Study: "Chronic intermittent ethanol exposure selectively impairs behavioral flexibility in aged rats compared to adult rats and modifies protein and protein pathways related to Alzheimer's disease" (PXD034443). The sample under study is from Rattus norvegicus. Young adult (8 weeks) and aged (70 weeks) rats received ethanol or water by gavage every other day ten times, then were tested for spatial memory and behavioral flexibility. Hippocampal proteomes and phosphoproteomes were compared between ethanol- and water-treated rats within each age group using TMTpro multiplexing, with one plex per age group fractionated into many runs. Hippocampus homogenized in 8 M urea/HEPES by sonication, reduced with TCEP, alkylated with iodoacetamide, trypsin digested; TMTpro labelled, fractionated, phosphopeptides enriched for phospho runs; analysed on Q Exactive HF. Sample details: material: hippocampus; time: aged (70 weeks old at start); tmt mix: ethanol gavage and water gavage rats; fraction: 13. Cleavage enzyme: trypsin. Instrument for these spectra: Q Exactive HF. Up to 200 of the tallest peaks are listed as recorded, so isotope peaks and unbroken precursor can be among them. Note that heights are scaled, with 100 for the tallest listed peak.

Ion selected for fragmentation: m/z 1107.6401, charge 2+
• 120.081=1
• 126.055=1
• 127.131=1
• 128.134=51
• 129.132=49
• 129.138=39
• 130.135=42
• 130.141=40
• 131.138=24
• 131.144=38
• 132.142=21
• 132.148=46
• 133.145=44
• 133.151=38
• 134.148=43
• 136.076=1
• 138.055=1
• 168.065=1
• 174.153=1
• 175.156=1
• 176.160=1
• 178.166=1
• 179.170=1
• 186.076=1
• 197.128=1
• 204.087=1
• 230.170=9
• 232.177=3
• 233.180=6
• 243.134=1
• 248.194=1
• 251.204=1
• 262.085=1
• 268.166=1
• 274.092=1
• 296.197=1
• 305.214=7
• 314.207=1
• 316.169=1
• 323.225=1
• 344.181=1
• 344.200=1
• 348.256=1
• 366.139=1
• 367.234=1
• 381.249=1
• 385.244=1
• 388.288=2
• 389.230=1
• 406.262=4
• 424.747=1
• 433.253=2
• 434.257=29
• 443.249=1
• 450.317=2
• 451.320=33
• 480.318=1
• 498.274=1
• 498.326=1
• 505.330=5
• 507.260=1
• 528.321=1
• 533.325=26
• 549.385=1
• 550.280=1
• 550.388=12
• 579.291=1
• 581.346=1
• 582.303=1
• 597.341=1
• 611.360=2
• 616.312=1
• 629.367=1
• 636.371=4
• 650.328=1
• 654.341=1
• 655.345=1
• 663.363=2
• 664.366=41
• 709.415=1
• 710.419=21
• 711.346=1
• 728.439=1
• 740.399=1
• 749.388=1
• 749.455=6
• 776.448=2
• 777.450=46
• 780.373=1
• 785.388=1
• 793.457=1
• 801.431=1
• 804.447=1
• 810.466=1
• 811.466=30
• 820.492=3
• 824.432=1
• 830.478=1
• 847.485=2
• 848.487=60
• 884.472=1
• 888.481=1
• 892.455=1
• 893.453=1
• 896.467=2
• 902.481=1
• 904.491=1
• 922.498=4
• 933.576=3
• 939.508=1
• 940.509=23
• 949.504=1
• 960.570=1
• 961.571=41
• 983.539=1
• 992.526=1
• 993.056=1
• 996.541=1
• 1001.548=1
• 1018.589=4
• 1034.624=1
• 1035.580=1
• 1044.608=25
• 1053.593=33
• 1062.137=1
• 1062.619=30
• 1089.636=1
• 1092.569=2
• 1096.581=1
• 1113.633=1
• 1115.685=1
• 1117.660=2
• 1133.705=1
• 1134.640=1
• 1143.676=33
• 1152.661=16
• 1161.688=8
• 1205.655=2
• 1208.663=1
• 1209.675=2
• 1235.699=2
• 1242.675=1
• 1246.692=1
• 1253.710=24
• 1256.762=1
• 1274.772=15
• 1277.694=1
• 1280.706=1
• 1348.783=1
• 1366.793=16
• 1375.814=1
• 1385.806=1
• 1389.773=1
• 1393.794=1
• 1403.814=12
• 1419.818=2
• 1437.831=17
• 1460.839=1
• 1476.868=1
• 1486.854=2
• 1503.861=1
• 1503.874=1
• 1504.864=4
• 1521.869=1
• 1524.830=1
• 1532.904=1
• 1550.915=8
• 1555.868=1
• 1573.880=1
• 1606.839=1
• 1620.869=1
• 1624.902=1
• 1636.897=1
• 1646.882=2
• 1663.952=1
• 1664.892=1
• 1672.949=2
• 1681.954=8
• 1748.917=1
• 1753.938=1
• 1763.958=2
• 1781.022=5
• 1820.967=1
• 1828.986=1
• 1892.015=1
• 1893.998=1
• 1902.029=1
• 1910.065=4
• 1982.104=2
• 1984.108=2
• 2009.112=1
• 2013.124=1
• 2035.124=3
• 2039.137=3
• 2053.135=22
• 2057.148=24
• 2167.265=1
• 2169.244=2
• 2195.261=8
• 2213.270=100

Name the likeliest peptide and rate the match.
(tmtpro)-EVMLALTVLETC(cam)VK(tmtpro)
Confidence: 99%

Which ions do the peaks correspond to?
| m/z | ion |
|---|---|
| 127.13 | reporter ion |
| 128.13 | reporter ion |
| 129.13 | reporter ion |
| 129.14 | reporter ion |
| 130.14 | reporter ion |
| 130.14 | reporter ion |
| 131.14 | reporter ion |
| 131.14 | reporter ion |
| 132.14 | reporter ion |
| 132.15 | reporter ion |
| 133.15 | reporter ion |
| 133.15 | reporter ion |
| 134.15 | reporter ion |
| 243.13 | int. LE |
| 262.09 | int. TC(cam) |
| 296.20 | int. LTV-H2O |
| 305.21 | tag ion |
| 314.21 | int. LTV |
| 316.17 | int. MLA |
| 344.18 | int. LET |
| 344.20 | int. VML |
| 385.24 | int. ALTV |
| 406.26 | a1 |
| 434.26 | b1 |
| 443.25 | int. TVLE |
| 451.32 | y1 |
| 505.33 | a2 |
| 533.33 | b2 |
| 550.39 | y2 |
| 636.37 | a3 |
| 664.37 | b3 |
| 710.42 | y3 |
| 749.46 | a4 |
| 777.45 | b4 |
| 793.46 | y4-H2O |
| 811.47 | y4 |
| 820.49 | a5 |
| 830.48 | b5-H2O |
| 848.49 | b5 |
| 922.50 | y5-H2O |
| 933.58 | a6 |
| 940.51 | y5 |
| 961.57 | b6 |
| 1034.62 | a7 |
| 1035.58 | y6-H2O |
| 1044.61 | b7-H2O |
| 1053.59 | y6 |
| 1062.62 | b7 |
| 1143.68 | b8-H2O |
| 1152.66 | y7 |
| 1161.69 | b8 |
| 1235.70 | y8-H2O |
| 1253.71 | y8 |
| 1256.76 | b9-H2O |
| 1274.77 | b9 |
| 1348.78 | y9-H2O |
| 1366.79 | y9 |
| 1375.81 | a10 |
| 1385.81 | b10-H2O |
| 1403.81 | b10 |
| 1419.82 | y10-H2O |
| 1437.83 | y10 |
| 1476.87 | a11 |
| 1486.85 | b11-H2O |
| 1504.86 | b11 |
| 1532.90 | y11-H2O |
| 1550.92 | y11 |
| 1636.90 | a12 |
| 1646.88 | b12-H2O |
| 1663.95 | y12-H2O |
| 1664.89 | b12 |
| 1681.95 | y12 |
| 1763.96 | b13 |
| 1781.02 | y13 |